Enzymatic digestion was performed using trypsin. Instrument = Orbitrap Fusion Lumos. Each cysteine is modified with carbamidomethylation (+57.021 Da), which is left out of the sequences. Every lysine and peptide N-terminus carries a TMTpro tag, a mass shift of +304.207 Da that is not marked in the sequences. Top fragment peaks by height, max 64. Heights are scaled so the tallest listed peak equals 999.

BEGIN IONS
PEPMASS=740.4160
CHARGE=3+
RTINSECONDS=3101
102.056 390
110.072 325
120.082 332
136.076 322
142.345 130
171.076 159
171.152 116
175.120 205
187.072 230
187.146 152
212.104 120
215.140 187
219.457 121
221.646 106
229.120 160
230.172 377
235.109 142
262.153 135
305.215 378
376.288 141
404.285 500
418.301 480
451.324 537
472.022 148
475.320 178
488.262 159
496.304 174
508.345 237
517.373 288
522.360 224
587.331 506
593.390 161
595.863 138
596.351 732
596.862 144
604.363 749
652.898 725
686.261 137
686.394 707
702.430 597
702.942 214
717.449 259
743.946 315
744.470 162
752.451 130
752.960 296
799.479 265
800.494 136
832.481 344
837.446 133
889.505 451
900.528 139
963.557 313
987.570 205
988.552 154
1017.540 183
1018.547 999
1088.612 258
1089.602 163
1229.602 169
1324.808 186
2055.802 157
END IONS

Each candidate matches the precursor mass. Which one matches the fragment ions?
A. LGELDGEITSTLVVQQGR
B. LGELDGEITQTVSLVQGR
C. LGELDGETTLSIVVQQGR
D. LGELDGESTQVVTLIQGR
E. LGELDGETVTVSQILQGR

Best fit: A
Matches among the b and y ions: 15 for A, 10 for B, 12 for C, 8 for D and 9 for E.

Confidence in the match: high, 99%
Assignments: E immonium = 102.056, y1 = 175.120, intact tag = 305.215, b1 = 418.301, b2 = 475.320, y4 = 488.262, y5 = 587.331, b3 = 604.363, y6 = 686.394, b4 = 717.449, y7 = 799.479, b5 = 832.481, b6 = 889.505, y8 = 900.528, y9 = 987.570, b7 = 1018.547, y10 = 1088.612